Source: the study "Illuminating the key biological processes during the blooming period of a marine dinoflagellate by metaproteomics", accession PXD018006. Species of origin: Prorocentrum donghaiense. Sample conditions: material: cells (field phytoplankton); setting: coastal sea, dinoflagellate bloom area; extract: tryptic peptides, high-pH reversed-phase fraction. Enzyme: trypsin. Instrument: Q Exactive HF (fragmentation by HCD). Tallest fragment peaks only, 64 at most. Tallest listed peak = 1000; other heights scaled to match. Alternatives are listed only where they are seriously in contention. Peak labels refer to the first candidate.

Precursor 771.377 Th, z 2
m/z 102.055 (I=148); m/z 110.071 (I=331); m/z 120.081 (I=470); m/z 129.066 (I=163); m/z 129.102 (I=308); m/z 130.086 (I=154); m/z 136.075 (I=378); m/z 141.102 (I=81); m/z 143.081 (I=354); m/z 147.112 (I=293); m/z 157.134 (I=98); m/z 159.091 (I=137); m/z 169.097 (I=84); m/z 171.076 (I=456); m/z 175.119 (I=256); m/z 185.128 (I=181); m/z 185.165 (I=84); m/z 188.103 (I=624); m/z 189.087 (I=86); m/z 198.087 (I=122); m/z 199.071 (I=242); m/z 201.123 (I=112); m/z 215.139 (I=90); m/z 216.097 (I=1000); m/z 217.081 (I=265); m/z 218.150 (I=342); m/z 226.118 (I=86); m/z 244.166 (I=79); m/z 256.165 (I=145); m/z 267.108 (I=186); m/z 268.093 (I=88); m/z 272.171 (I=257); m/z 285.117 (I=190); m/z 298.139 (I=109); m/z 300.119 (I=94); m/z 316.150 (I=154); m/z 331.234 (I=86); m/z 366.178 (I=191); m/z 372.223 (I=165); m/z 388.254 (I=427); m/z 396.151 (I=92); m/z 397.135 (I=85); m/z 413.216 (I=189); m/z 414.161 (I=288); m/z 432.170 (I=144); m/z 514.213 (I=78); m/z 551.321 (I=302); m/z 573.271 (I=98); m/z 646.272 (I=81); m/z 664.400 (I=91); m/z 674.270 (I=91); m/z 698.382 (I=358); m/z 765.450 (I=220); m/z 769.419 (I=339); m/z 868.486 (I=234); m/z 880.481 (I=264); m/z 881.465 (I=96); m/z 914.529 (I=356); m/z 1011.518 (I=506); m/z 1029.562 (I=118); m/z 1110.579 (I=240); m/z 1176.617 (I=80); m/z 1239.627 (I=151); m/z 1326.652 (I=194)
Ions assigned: 147.112 (y1+ +K); 218.150 (y2+ +A); 331.234 (y3+ +I); 388.254 (y4+ +G); 551.321 (y5+ +Y); 664.400 (y6+ +L); 765.450 (y7+ +T); 880.481 (y8+ +D); 1011.518 (y9+ +M); 1110.579 (y10+ +V); 1239.627 (y11+ +E); 1326.652 (y12+ +S); 216.097 (b2+ +NT); 432.170 (b4+ +SE); 129.102 (y1-H2O+); 130.086 (y1-NH3+); 201.123 (y2-NH3+); 198.087 (b2-H2O+); 199.071 (b2-NH3+); 285.117 (b3-H2O+); 414.161 (b4-H2O+); 514.213 (b5-NH3+); 188.103 (a2+); 157.134 (internal-IA-CO); 171.076 (internal-TS-H2O); 185.128 (internal-IA); 189.087 (internal-TS); 215.139 (internal-TL); 217.081 (internal-SE); 298.139 (internal-SEV-H2O); 316.150 (internal-SEV); 102.055 (imm E); 136.075 (imm Y)
Best hit: NTSEVMDTLYGIAK
Est. probability: 99%
Explained intensity: 60%; Cleavages seen: 12 of 13; Protein: PCI domain-containing protein (PCOR1329_LOCUS64424, A0ABN9W960); Measured neutral mass: 1540.739 Da